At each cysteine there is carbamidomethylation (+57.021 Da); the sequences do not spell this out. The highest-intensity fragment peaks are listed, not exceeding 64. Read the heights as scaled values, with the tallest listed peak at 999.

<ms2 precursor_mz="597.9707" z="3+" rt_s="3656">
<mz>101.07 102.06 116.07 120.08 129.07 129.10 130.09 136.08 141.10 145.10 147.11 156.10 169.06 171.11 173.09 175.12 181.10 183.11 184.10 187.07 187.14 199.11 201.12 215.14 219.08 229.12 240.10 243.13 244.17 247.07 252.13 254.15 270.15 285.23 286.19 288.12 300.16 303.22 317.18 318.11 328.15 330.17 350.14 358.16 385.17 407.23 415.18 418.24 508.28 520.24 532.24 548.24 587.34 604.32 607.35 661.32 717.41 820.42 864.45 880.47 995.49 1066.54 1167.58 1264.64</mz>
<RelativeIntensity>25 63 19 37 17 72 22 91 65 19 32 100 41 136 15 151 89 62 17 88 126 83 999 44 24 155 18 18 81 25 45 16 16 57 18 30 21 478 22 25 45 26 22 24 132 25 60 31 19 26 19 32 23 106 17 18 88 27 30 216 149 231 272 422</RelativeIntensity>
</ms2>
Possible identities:
* DIEGIPTADYLWDKR 99%
Formula: C81H122N20O26
Theoretical neutral mass: 1790.8839 Da
Mass error: +3.5 ppm
Cleavages seen: 13 of 14
Protein: Fructose-bisphosphate aldolase class 1 (fda, A0AA87NQC8)
Neutral mass: 1790.890 Da
Stretches of unproven order: D1-I2
Peak identities:
175.12: y1 +R
303.22: y2 +K
418.24: y3 +D
604.32: y4 +W
717.41: y5 +L
880.47: y6 +Y
995.49: y7 +D
1066.54: y8 +A
1167.58: y9 +T
1264.64: y10 +P
229.12: b2 +DI
358.16: b3 +E
415.18: b4 +G
286.19: y2-NH3
201.12: a2
330.17: a3
145.10: internal TA-CO
169.06: internal EG-H2O
171.11: internal GI
173.09: internal TA
181.10: internal PT-H2O
187.07: internal EG
199.11: internal PT
215.14: internal IE-CO
243.13: internal IE
252.13: internal PTA-H2O
270.15: internal PTA
288.12: internal TAD
300.16: internal IEG
350.14: internal ADY
385.17: internal PTAD
548.24: internal PTADY
661.32: internal PTADYL
102.06: immonium E
136.08: immonium Y

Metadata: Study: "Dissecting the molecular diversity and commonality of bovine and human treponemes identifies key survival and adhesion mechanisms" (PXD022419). The digestion used trypsin. Acquisition instrument: Q Exactive.